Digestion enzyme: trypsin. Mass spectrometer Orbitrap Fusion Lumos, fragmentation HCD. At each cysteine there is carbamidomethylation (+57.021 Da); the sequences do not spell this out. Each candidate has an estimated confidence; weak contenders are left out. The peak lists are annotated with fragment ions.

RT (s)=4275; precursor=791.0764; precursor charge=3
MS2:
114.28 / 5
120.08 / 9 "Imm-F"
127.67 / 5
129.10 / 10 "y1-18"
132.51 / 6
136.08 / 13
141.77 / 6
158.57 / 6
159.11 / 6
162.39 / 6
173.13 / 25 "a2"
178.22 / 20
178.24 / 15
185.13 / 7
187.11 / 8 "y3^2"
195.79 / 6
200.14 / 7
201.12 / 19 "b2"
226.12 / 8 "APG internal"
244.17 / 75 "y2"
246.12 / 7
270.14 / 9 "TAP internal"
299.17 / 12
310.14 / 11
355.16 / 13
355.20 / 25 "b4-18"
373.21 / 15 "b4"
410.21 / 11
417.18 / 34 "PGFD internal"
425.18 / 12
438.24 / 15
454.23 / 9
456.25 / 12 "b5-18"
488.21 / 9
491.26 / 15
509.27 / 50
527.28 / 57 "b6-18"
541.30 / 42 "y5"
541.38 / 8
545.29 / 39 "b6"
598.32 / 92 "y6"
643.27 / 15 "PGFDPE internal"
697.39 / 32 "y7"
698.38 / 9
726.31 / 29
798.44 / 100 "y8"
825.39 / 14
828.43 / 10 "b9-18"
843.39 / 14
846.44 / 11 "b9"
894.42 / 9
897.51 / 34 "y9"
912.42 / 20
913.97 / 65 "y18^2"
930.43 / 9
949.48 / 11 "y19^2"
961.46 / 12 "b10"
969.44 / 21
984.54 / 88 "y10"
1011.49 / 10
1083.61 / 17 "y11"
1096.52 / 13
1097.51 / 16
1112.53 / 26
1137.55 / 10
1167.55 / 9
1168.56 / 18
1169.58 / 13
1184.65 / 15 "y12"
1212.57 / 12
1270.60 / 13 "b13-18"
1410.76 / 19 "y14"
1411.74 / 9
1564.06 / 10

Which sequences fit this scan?
TVTATAPGFDPETVSVTVGPAEPK
How sure: 99%
Also possible: none close

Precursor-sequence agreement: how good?
The theoretical m/z is 791.0724, which gives an error of +5.0 ppm.

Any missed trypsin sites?
No site was missed.

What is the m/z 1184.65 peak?
The ion at m/z 1184.65 is y12, corresponding to the last 12 residues (TVSVTVGPAEPK), charge 1+.

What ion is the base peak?
m/z 798.44: y8, the last 8 residues (TVGPAEPK), charge 1+.